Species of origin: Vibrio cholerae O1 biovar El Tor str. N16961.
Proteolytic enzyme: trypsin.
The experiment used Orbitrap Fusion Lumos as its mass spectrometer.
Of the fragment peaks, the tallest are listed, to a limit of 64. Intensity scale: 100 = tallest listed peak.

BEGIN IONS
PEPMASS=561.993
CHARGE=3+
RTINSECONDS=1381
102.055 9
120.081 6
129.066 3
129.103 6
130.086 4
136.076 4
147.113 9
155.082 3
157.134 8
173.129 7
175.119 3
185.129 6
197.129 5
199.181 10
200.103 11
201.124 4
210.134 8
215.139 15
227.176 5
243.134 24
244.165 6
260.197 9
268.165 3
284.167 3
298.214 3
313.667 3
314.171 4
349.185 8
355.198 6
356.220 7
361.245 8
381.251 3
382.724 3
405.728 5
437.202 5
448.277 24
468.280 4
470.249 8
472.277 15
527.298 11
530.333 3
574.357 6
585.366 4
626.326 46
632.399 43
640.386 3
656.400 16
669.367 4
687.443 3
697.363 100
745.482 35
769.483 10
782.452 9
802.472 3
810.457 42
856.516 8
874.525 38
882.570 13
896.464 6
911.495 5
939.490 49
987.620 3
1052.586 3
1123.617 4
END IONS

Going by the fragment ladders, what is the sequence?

For precursor m/z 561.993 and charge 3+: neutral mass 1682.957 Da.

y ladder (C-terminus first), start = water + proton (19.018):
y1 147.113: +128.095 = K
y2 260.197: +113.084 = L/I
y3 361.245: +101.048 = T
y4 448.277: +87.032 = S
y6 632.399: +184.122 = possibly A + L/I
y7 745.482: +113.083 = L/I
y8 874.525: +129.043 = E
Beyond the last y ion, up to the whole peptide (MH+): 809.44 = an open gap

b series | from N-terminus | start H+ (1.007):
b? 626.326: +625.319 = an open gap
b? 697.363: +71.037 = A
b? 939.490: +242.127 = possibly E + L/I, or K + N
b? 1123.617: +184.127 = possibly A + L/I

b 697.363 plus y 874.525 differs from the neutral mass plus two protons by 113.08 = L/I
b 1123.617 plus y 632.399 differs from the neutral mass plus two protons by 71.04 = A
b 1123.617 plus y 448.277 differs from the neutral mass plus two protons by 113.08 = L/I

These singly charged ions give only part of the sequence: [625.319]ALELALSTLK. Leu and Ile weigh the same, so both are written L.

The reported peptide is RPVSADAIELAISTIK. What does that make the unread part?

RPVSAD weighs 625.318, for the gap of 625.319.
Total: 1682.957 Da calculated, 1682.957 Da from the precursor.

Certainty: 99%
What each peak is:
697.36,b7
939.49,b9
626.33,b6
632.40,y6
874.53,y8
745.48,y7
243.13,internal IE
448.28,y4
215.14,internal TI
260.20,y2
147.11,y1
102.06,E immonium
157.13,internal AI-CO
349.19,b7^2
470.25,b9^2
361.25,y3
856.52,y8-H2O
356.22,internal IEL
173.13,internal IS-CO
129.10,y1-H2O
185.13,internal AI
355.20,internal PVSA
911.50,a9
197.13,internal PV
405.73,b8^2
314.17,internal AIE
201.12,internal IS
130.09,y1-NH3
1123.62,b11
669.37,a7
313.67,b6^2
298.21,internal LAI